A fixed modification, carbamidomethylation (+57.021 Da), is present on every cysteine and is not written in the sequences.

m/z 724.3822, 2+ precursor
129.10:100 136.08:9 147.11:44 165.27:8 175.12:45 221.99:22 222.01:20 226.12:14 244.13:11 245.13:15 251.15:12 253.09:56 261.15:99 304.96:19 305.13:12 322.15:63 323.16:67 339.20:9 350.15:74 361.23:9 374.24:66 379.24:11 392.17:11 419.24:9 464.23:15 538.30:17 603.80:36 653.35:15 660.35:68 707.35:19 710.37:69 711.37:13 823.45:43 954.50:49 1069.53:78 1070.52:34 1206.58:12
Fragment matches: 175.12 = y1; 419.24 = y3; 653.35 = y5; 710.37 = y6; 823.45 = y7; 954.50 = y8; 1069.53 = y9; 1206.58 = y10; 603.80 = y10(2+); 660.35 = y11(2+); 379.24 = b3; 361.23 = b3-H2O
Proposed peptide: KLHDMLGPHMLR
Confidence: 99%
Calculated mass: 1446.7588 Da
Precursor error: -6.2 ppm
Share of listed intensity explained: 35%
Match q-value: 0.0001
Source protein: Chromodomain-helicase-DNA-binding protein 4 (Chd4, Q6PDQ2)
Residues: 938-949
Neutral mass: 1446.750 Da
Stretches of unproven order: P8-H9, M10-L11

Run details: Sample organism: Mus musculus. Sample conditions: material: male germ cells; fraction: fraction 5. Protease used: trypsin. For these measurements the instrument was Q Exactive HF and fragmentation was done by HCD.